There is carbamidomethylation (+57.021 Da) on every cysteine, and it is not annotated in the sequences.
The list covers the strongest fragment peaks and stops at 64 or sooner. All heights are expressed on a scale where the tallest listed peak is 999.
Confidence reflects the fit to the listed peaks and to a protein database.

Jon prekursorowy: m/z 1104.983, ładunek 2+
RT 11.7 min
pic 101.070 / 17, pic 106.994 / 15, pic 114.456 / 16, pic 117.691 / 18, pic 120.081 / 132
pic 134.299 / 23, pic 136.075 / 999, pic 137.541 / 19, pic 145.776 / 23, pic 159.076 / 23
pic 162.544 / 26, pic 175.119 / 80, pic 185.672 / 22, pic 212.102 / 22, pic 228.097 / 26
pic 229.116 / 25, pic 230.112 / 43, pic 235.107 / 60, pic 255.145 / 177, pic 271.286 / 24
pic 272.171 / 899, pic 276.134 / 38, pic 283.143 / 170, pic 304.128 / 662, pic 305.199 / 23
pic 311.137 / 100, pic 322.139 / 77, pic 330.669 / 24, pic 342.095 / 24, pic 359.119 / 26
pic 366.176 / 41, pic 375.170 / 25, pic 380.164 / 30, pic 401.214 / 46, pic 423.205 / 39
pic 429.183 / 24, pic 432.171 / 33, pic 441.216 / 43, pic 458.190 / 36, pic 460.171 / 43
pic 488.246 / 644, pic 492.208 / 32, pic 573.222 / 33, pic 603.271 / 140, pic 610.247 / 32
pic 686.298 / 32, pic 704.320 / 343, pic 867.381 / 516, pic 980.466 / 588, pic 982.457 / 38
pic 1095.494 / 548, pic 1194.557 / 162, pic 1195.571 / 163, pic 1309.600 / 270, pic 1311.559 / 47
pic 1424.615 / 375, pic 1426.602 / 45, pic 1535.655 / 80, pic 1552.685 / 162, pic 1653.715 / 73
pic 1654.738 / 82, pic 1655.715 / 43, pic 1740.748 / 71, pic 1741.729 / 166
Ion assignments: y1 = 175.119 | y2 = 272.171 | y3 = 401.214 | y4 = 488.246 | y5 = 603.271 | y6 = 704.320 | y7 = 867.381 | y8 = 980.466 | y9 = 1095.494 | y10 = 1194.557 | y11 = 1309.600 | y12 = 1424.615 | y13 = 1552.685 | y14 = 1653.715 | y15 = 1740.748 | b2 = 159.076 | b3 = 322.139 | y2-NH3 = 255.145 | y13-NH3 = 1535.655 | b3-H2O = 304.128 | int TQ-H2O = 212.102 | int DL = 229.116 | int TQ = 230.112 | int FS = 235.107 | int YF-CO = 283.143 | int YF = 311.137 | int QDD = 359.119 | int STQD = 432.171 | int QDDV = 458.190 | imm Q = 101.070 | imm F = 120.081 | imm Y = 136.075
Proposed sequence: GTYFSTQDDVDLYTDSEPR (secure, 99%)
Intensity explained: 86%
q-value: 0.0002
Observed mass: 2207.951 Da
Order not fixed by the main ion series: G1-T2

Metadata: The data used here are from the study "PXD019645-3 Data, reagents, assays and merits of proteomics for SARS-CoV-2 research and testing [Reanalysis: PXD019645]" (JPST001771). Experimental condition: material: cells. Digested with trypsin. Which instrument? Orbitrap Fusion Lumos.